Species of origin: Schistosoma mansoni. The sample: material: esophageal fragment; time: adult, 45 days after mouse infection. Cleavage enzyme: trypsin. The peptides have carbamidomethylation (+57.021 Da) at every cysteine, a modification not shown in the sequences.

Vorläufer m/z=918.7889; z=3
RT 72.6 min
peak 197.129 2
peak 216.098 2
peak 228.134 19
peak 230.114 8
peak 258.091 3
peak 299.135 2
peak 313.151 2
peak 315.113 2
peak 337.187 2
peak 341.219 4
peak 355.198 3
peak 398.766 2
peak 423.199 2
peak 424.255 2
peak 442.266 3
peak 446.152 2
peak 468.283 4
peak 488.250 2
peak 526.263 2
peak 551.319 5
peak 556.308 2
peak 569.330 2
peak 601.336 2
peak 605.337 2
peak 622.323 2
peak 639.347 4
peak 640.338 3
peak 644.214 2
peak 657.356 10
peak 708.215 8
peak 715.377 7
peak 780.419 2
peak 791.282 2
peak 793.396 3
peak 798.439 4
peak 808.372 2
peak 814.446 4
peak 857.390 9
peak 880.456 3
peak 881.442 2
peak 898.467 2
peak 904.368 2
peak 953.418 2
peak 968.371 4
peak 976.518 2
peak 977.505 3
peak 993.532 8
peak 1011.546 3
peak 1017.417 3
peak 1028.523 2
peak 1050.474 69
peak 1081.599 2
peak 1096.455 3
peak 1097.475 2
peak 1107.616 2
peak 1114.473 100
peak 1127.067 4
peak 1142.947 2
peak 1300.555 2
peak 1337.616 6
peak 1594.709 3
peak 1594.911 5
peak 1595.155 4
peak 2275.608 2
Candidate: INLTNTPGSLITQTSVPCGMM[Oxidation]DFLK - toss-up, 55% / INLTNTPGSLITQTSVPCGM[Oxidation]MDFLK - long shot, 35%
Source protein: Putative heat shock protein (G4V8X9); Location: 221-245; Protein's organism: Schistosoma mansoni; Observed mass: 2753.345 Da
Ions assigned, assuming the first: 1114.47 y9 | 1050.47 y9-CH4SO | 228.13 b2 | 657.36 b6 | 857.39 y7 | 708.22 PCGMM[Oxidation]D internal | 993.53 b10-H2O | 230.11 TQ internal | 1337.62 y12-CH4SO | 468.28 PGSLI internal | 341.22 b3 | 639.35 b6-H2O | 442.27 b4 | 1017.42 y8 | 880.46 b9-H2O | 793.40 y7-CH4SO | 355.20 PGSL internal | 1096.46 y9-H2O | 1011.55 b10 | 258.09 PC internal | 881.44 b9-NH3 | 216.10 TN internal | 424.26 b4-H2O | 197.13 VP internal | 313.15 NTP internal | 556.31 b5 | 446.15 PCGM internal | 569.33 PGSLIT internal | 953.42 y8-CH4SO | 898.47 b9 | 315.11 PCG internal